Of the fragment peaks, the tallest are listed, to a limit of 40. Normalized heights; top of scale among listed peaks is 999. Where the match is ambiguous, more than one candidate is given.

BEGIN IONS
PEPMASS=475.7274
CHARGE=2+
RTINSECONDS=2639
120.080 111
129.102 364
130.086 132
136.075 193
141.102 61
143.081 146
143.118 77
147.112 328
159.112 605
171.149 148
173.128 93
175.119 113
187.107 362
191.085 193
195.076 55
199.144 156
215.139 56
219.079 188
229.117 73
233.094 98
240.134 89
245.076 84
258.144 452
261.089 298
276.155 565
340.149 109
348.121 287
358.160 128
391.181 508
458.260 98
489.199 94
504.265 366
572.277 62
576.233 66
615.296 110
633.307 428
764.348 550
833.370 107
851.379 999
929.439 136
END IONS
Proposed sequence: VSMEIDEK 99%
Molecular formula: C39H67N9O16S
Theoretical neutral mass: 949.4426 Da
Explained intensity: 82%
Backbone bonds with an ion: 7 of 7
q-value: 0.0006
Source protein: DEK-C domain-containing protein (AXG93_2958s1190, A0A176VFR9)
Residues: 149-156
Fragment matches: 129.10 is y1-H2O+, 130.09 is y1-NH3+, 147.11 is y1+, 159.11 is a2+, 187.11 is b2+, 191.09 is int(SM-CO), 219.08 is int(SM), 229.12 is int(ID), 233.09 is int(ME-CO), 245.08 is int(DE), 258.14 is y2-H2O+, 261.09 is int(ME), 276.16 is y2+, 340.15 is int(EID-H2O), 348.12 is int(SME), 358.16 is int(EID), 391.18 is y3+, 489.20 is int(MEID), 504.27 is y4+, 615.30 is y5-H2O+, 633.31 is y5+, 764.35 is y6+, 833.37 is y7-H2O+, 851.38 is y7+

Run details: The sample derives from Marchantia polymorpha. Digestion of the proteins employed trypsin. The spectra come from Orbitrap Exploris 480, and fragmentation was by HCD.